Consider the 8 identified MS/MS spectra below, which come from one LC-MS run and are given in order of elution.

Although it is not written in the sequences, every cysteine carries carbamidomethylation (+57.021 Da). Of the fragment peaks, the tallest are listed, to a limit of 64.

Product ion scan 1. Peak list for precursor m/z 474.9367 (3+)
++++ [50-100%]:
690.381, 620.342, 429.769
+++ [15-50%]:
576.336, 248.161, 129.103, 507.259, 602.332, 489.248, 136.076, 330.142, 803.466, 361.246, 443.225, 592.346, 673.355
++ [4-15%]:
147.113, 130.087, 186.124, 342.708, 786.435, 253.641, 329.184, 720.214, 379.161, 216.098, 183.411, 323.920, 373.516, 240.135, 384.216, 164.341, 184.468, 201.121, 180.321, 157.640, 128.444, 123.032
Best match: KYQSLINSQITK, probability 0.99
PTMs: none
Calculated mass: 1421.7878 Da
Precursor mass error: +0.3 ppm
Taxon: Plasmodium berghei
Neutral mass: 1421.788 Da
Annotated peaks: 129.103 = y1-H2O; 130.087 = y1-NH3; 136.076 = immonium Y; 147.113 = y1; 216.098 = int(QS); 248.161 = y2; 329.184 = int(QSL); 330.142 = int(NSQ); 361.246 = y3; 379.161 = int(YQS); 443.225 = int(INSQ); 489.248 = b4-H2O; 507.259 = b4; 576.336 = y5; 592.346 = a5; 602.332 = b5-H2O; 620.342 = b5; 673.355 = y6-NH3; 690.381 = y6; 786.435 = y7-NH3; 803.466 = y7

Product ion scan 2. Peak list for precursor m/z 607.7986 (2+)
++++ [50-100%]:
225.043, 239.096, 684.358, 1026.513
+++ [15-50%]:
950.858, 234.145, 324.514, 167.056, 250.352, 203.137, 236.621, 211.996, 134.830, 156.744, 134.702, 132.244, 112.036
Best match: STNEVSSYLSK, probability 0.90
PTMs: none
Calculated mass: 1213.5826 Da
Precursor mass error: +0.0 ppm
Taxon: Plasmodium berghei
Neutral mass: 1213.583 Da
Annotated peaks: 234.145 = y2; 684.358 = y6; 1026.513 = y9

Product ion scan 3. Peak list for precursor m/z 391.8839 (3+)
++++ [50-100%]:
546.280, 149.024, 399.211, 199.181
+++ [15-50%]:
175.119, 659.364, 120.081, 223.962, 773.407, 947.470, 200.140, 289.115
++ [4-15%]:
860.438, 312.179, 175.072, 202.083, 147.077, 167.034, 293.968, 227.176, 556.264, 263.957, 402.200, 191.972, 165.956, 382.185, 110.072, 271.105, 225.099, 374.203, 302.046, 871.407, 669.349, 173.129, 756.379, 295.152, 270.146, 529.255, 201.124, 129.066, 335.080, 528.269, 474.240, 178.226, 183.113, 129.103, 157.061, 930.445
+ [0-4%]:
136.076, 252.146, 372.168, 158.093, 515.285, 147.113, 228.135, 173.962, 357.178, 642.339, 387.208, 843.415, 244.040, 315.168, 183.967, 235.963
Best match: IISSNIFSHR, probability 0.99
PTMs: none
Calculated mass: 1172.6302 Da
Precursor mass error: -0.3 ppm
Taxon: Plasmodium berghei
Neutral mass: 1172.630 Da
Annotated peaks: 110.072 = immonium H; 120.081 = immonium F; 147.077 = int(SS-CO); 157.061 = int(SS-H2O); 158.093 = y1-NH3; 173.129 = int(IS-CO); 175.072 = int(SS); 175.119 = y1; 183.113 = int(IS-H2O); 199.181 = a2; 200.140 = int(NI-CO); 201.124 = int(IS); 202.083 = int(SN); 225.099 = int(SH); 227.176 = b2; 228.135 = int(NI); 271.105 = int(SSN-H2O); 289.115 = int(SSN); 295.152 = y2-NH3; 312.179 = y2; 315.168 = int(SNI); 372.168 = int(FSH); 382.185 = y3-NH3; 387.208 = y6²⁺; 399.211 = y3; 402.200 = int(ISSN); 474.240 = y8²⁺; 515.285 = b5; 528.269 = y4-H2O; 529.255 = y4-NH3; 546.280 = y4; 642.339 = y5-NH3; 659.364 = y5; 756.379 = y6-NH3; 773.407 = y6; 843.415 = y7-NH3; 860.438 = y7; 930.445 = y8-NH3; 947.470 = y8

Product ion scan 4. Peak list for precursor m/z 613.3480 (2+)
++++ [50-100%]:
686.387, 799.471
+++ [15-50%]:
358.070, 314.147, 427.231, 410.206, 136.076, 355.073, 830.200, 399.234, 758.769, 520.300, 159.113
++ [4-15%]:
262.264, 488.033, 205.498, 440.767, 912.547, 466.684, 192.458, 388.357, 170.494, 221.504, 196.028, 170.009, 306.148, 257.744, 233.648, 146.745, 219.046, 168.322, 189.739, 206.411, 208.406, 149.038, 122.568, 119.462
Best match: AGANILPNNTLK, probability 0.90
PTMs: none
Calculated mass: 1224.6826 Da
Precursor mass error: -1.0 ppm
Taxon: Plasmodium berghei
Neutral mass: 1224.681 Da
Annotated peaks: 314.147 = b4; 399.234 = a5; 410.206 = b5-NH3; 427.231 = b5; 686.387 = y6; 799.471 = y7; 912.547 = y8

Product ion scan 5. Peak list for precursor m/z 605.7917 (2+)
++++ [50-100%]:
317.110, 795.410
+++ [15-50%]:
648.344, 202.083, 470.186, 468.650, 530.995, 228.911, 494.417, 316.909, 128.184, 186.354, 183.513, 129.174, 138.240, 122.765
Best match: SNDVFIECVK, probability 0.90
PTMs: only the fixed ones
Calculated mass: 1209.5700 Da
Precursor mass error: -0.9 ppm
Taxon: Plasmodium berghei
Neutral mass: 1209.569 Da
Annotated peaks: 202.083 = b2; 317.110 = b3; 648.344 = y5; 795.410 = y6

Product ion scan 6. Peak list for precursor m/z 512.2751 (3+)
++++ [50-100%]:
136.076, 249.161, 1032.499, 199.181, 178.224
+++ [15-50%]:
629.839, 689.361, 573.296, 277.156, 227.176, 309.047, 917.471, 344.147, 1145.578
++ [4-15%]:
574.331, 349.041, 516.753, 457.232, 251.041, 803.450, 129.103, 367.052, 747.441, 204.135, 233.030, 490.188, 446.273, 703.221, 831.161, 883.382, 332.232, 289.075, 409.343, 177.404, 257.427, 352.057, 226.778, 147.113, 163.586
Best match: YIILDDIDQNKGK, probability 0.99
PTMs: none
Calculated mass: 1533.8039 Da
Precursor mass error: -0.3 ppm
Taxon: Plasmodium berghei
Neutral mass: 1533.803 Da
Annotated peaks: 129.103 = y1-H2O; 136.076 = immonium Y; 147.113 = y1; 199.181 = int(II-CO); 204.135 = y2; 227.176 = int(II); 249.161 = a2; 277.156 = b2; 332.232 = y3; 344.147 = int(LDD); 446.273 = y4; 457.232 = int(ILDD); 516.753 = y9²⁺; 573.296 = y10²⁺; 574.331 = y5; 629.839 = y11²⁺; 689.361 = y6; 917.471 = y8; 1032.499 = y9; 1145.578 = y10

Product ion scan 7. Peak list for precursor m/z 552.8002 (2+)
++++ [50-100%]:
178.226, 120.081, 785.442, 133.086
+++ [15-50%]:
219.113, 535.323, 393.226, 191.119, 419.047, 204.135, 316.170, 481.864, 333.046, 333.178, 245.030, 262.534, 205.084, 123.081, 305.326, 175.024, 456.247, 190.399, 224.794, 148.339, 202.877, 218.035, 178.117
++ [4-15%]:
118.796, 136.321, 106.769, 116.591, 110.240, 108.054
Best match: FATPEIEIGK, probability 0.90
PTMs: none
Calculated mass: 1103.5863 Da
Precursor mass error: -0.4 ppm
Taxon: Plasmodium berghei
Neutral mass: 1103.586 Da
Annotated peaks: 120.081 = immonium F; 191.119 = a2; 204.135 = y2; 219.113 = b2; 393.226 = y7²⁺; 785.442 = y7

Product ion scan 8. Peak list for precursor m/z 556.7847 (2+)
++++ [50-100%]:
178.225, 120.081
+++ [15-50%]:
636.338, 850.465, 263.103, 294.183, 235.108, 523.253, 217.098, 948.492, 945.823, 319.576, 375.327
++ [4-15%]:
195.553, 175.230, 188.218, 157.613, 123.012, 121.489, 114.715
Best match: FDTIINDFK, probability 0.99
PTMs: none
Calculated mass: 1111.5550 Da
Precursor mass error: -0.1 ppm
Taxon: Plasmodium berghei
Neutral mass: 1111.555 Da
Annotated peaks: 120.081 = immonium F; 235.108 = a2; 263.103 = b2; 294.183 = y2; 523.253 = y4; 636.338 = y5; 850.465 = y7

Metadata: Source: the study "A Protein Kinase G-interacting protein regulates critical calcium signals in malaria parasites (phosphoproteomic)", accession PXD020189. Species: Plasmodium berghei ANKA. The sample: strain: ANKA. Peptides were produced with trypsin as the protease. Which instrument? Orbitrap Fusion Lumos.